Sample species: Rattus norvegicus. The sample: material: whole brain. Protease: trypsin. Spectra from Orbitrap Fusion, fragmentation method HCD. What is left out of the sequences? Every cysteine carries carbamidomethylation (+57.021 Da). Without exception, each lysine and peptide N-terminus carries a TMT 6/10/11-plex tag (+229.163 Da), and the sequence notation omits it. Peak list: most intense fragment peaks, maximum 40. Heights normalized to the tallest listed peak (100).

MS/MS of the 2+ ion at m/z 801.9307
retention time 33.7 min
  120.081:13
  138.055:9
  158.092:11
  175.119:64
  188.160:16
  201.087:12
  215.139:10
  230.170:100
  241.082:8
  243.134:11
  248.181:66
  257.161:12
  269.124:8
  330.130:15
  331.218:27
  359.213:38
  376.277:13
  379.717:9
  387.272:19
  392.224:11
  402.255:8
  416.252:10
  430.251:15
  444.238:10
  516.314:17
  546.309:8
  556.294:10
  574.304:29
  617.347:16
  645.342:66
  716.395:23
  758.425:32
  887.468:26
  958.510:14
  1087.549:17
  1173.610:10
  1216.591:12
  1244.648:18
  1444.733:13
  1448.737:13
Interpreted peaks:
175.119	y1
387.272	y3
516.314	y4
716.395	y6
1173.610	y11
1244.648	y12
359.213	b1
430.251	b2
574.304	b4
645.342	b5
758.425	b6
887.468	b7
958.510	b8
1087.549	b9
1216.591	b10
158.092	y1-17
257.161	y2-17
556.294	b4-18
331.218	a1
402.255	a2
546.309	a4
617.347	a5
201.087	int EA
215.139	int IE-28
243.134	int IE
330.130	int EAE
230.170	whole tag
Proposed peptide: EAGSAIEAEELVR
Chance of being right: 99%
Competing matches: -
Modified residues: only the fixed ones
Molecular formula: C65[13C]4H116N17[15N]O25
Mass error: +0.3 ppm
Bond coverage: 10 of 12
From protein: Chondroitin sulfate proteoglycan 5 (Cspg5, Q9ERQ6)
Location: 35-47
Organism: Rattus norvegicus
Precursor neutral mass: 1601.847 Da
Residues the ladder does not order: G3-S4, L11-V12